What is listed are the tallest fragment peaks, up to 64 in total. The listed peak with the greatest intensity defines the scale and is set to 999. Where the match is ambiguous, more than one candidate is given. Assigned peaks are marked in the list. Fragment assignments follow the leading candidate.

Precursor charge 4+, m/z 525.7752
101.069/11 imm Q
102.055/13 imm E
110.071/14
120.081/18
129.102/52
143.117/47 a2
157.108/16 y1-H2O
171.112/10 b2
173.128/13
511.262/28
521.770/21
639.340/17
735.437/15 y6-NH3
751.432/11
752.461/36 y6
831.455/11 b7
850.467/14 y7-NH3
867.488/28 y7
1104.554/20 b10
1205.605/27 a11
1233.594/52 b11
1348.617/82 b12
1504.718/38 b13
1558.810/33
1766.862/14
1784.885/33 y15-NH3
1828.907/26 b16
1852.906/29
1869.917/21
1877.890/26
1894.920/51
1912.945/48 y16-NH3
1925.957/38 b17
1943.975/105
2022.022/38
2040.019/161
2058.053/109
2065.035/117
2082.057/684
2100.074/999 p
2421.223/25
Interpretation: GLQYRGRGSEEDRAPRPR (probable)
Mods: none
Molecular formula: C86H142N34O28
Theoretical neutral mass: 2099.0733 Da
Mass error: -0.8 ppm
Intensity explained: 50%
Backbone bonds with an ion: 8 of 17
Protein: Secretogranin-1 (Chgb, P16014)
Location: 357-374
Order not shown by the fragments: G1-L2, Q3-R7, G8-E10, A14-R16

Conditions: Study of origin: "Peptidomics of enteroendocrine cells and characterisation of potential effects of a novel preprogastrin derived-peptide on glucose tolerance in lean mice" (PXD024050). In terms of species, the sample is from Mus musculus. Enzyme field: none; sample not digested. The mass spectrometer was Q Exactive.